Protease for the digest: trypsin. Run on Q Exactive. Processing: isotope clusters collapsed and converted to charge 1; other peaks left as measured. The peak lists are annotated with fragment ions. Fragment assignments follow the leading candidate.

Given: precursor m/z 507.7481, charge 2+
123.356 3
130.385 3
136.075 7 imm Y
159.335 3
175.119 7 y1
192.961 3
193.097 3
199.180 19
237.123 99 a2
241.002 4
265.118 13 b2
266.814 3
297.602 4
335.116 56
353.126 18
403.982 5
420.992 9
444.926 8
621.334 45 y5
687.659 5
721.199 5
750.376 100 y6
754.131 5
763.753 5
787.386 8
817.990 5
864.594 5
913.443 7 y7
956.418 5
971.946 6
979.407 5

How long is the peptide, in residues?
Peptide length = 8 residues.

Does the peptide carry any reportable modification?
No modification to report.

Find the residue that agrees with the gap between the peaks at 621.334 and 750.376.
A gap of 129.042 fits glutamate (E), residue mass 129.043.

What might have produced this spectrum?
TYEGLFER (prob. 0.98)

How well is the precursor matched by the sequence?
The theoretical value, m/z 507.7482, yields a relative error of -0.2 ppm.